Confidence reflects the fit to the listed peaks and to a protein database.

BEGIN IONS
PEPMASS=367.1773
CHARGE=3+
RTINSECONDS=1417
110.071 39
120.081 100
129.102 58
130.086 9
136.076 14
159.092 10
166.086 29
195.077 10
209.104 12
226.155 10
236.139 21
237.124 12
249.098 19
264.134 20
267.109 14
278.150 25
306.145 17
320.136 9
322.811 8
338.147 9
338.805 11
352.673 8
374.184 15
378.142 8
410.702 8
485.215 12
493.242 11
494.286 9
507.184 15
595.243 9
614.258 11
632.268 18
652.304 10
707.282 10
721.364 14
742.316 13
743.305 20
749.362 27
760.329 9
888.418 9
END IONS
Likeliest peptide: NPKQEEHAF
Confidence: high
Mods: none; Precursor mass error: +0.6 ppm; Cleavages seen: 7 of 8; From protein: Protrudin (ZFYVE27, Q5T4F4); Residues: 235-243
Annotation:
ion	m/z
H immonium	110.071
F immonium	120.081
y1	166.086
b2-17	195.077
int. HA	209.104
int. PK	226.155
y2	237.124
int. EH-18	249.098
int. EH	267.109
int. EHA-18	320.136
int. EHA	338.147
y3	374.184
y4-18	485.215
y8(2+)	493.242
y5-18	614.258
y5	632.268
y6-18	742.316
y6-17	743.305
int. PKQEEH	749.362
y6	760.329
y7	888.418

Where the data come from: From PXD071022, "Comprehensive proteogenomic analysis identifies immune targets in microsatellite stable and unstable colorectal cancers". The sample originates from Homo sapiens. The sample: material: primary tumor tissue (sigmoid colon); clinical group: colon adenocarcinoma; extract: HLA class I peptides (W6/32 immunoprecipitation). Protease treatment was omitted before the peptides were measured. Mass spectrometer used: Orbitrap Ascend.